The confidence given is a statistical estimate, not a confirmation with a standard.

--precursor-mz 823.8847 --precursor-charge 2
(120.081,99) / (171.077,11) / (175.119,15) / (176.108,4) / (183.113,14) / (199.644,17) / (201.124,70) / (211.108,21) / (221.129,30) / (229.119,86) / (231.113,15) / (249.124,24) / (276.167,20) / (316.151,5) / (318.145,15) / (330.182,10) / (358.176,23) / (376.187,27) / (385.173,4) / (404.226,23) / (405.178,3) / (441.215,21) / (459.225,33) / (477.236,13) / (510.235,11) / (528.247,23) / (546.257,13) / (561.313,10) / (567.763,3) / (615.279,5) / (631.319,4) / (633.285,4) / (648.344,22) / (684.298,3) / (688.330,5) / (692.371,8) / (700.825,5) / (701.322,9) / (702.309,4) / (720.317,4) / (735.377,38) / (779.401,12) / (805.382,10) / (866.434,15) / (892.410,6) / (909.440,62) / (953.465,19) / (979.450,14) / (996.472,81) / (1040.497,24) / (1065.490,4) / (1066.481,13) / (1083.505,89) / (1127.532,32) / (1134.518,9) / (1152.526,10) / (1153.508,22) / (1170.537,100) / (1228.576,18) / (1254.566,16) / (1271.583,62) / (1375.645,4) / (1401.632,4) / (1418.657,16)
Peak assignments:
1170.537  y11+
120.081  imm(F)
1083.505  y10+
229.119  b2+
996.472  y9+
201.124  a2+
909.440  y8+
1271.583  y12+
735.377  y6+
459.225  b4-H2O+
221.129  int. FT-CO
376.187  b3+
249.124  int. FT
358.176  b3-H2O+
404.226  y3+
1153.508  y11-NH3+
648.344  y5+
211.108  b2-H2O+
276.167  y2+
1418.657  y13+
1254.566  y12-NH3+
175.119  y1+
231.113  int. FT-H2O
979.450  y9-NH3+
1066.481  y10-NH3+
546.257  b5-H2O+
477.236  b4+
1152.526  y11-H2O+
805.382  y7-NH3+
561.313  y4+
701.322  y13-NH3++
892.410  y8-NH3+
700.825  y13-H2O++
1065.490  y10-H2O+
633.285  b6-H2O+
1401.632  y13-NH3+
720.317  b7-H2O+
631.319  y5-NH3+
Candidates:
- EVFTSSSSSSSR[+0.9840]QTR (strong, 90%)
- EVFTSSSSSSSRQ[+0.9840]TR (very weak, 10%)
Too few site-determining ions to place the modification firmly.
Elemental formula: C65H107N21O29
Cleavages seen: 12 of 14
Organism: Homo sapiens
Neutral mass: 1645.755 Da
Order not shown by the fragments: E1-V2

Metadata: Sampled organism(s): Homo sapiens. Experimental condition: material: saliva; clinical group: healthy; fraction: 3. The digesting enzyme was trypsin. Spectra were acquired by HCD fragmentation.